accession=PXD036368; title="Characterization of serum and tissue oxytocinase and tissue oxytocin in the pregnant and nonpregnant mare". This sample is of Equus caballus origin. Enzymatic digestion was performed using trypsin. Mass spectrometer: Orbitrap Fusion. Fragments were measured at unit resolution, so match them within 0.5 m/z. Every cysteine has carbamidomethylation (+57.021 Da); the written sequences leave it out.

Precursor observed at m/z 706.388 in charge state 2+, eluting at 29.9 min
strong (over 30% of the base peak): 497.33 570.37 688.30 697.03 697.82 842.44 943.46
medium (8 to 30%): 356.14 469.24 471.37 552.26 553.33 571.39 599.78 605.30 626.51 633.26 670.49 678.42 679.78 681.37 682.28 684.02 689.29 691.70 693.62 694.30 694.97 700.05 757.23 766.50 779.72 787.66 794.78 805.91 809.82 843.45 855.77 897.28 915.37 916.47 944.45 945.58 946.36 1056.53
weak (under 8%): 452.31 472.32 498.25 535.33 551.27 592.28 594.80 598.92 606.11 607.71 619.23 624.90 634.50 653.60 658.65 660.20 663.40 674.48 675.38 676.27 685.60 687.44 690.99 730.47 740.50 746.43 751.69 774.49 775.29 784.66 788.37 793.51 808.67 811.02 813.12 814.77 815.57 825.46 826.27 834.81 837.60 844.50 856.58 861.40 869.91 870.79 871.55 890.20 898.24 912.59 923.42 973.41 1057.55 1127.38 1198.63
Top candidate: NVAALTPFTPPQR
Confidence: 0.99
Also possible: none in contention
PTMs: none
Calculated mass: 1410.7619 Da
Intensity explained: 42%
Backbone bonds with an ion: 5 of 12
Neutral mass: 1410.761 Da
Residues the ladder does not order: N1-V2, P7-T9, P10-R13
Peak labels: y4 = 497.33, y7 = 842.44, y8 = 943.46, y9 = 1056.53, y11 = 1198.63, y11++ = 599.78, b4 = 356.14, b5 = 469.24, b6 = 570.37, b9 = 915.37, y7-NH3 = 825.46, b5-NH3 = 452.31, b6-H2O = 552.26, b6-NH3 = 553.33, parent-H2O++ = 697.03, y4 iso1 = 498.25, b6 iso1 = 571.39, y7 iso1 = 843.45, b9 iso1 = 916.47, y8 iso1 = 944.45, y9 iso1 = 1057.55